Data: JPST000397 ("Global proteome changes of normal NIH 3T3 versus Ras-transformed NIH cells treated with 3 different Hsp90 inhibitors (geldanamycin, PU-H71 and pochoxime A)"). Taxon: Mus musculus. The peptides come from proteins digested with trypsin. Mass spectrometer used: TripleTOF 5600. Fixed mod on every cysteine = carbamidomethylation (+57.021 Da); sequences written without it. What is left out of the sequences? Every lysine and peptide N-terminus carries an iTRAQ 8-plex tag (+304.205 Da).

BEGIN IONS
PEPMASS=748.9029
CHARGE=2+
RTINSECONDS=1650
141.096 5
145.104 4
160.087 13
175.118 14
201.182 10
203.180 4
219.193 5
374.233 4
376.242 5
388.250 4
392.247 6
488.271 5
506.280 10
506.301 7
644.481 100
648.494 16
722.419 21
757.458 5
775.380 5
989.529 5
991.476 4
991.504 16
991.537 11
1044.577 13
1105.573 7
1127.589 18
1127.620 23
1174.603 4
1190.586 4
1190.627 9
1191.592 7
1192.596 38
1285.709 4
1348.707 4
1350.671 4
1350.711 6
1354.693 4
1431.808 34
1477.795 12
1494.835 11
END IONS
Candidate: SNPGDFTLSVR
Estimated probability: 90%
Not ruled out: n/a
Mods: only the fixed ones | Calculated mass: 1495.7938 Da | Error: -1.7 ppm | Explained intensity: 17% | Bonds covered: 4 of 10 | Observed mass: 1495.791 Da | Residues the ladder does not order: P3-D5, F6-V10
Peak labels: y1 (175.12), b1 (392.25), b2-H2O (488.27), b2 (506.28), y6 (722.42), b5 (775.38), y9 (991.54), y10 (1105.57)